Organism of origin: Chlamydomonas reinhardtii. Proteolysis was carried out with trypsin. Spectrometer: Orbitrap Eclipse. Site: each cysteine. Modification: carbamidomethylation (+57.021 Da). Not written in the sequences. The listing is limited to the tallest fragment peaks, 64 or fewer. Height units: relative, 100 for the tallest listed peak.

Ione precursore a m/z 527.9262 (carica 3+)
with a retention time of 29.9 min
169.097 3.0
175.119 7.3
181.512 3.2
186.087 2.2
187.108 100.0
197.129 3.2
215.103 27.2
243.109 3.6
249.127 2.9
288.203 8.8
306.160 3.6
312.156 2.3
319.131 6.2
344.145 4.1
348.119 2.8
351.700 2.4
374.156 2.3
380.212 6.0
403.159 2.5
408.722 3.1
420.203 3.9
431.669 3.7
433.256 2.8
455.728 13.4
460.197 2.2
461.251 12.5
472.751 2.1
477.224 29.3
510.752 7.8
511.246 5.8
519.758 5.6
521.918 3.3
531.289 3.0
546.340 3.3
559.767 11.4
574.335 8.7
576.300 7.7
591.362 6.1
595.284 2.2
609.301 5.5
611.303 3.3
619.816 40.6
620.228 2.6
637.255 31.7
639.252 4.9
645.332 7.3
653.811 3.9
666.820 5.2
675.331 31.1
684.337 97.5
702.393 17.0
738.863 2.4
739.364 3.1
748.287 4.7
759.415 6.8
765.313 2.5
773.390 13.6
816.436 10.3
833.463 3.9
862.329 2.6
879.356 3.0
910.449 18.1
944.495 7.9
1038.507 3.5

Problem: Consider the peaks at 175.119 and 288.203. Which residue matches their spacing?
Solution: The separation is 113.084, consistent with leucine or isoleucine (L/I) at residue mass 113.084.

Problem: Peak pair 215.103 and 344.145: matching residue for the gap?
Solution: For a gap of 129.042, the match is glutamate (E), with residue mass 129.043.

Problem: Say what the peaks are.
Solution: 175.119 y1; 288.203 y2; 531.289 y4; 645.332 y5; 773.390 y6; 910.449 y7; 455.728 y7++; 1038.507 y8; 519.758 y8++; 576.300 y9++; 619.816 y10++; 684.337 y11++; 215.103 b2; 344.145 b3; 510.752 y8-H2O++; 511.246 y8-NH3++; 611.303 y10-NH3++; 675.331 y11-H2O++; 187.108 a2; 521.918 parent-H2O+++; 243.109 int QN

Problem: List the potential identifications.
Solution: DVESLQHQNNELR, probability 99%

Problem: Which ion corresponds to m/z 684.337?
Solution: Peak at m/z 684.337, assigned y11++: the last 11 residues (ESLQHQNNELR), charge 2+.

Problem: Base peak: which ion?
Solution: The signal at m/z 187.108 corresponds to a2, namely the first 2 residues (DV), charge 1+, minus CO.

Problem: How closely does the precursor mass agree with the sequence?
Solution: Calculated m/z 527.9254 implies an error of +1.6 ppm.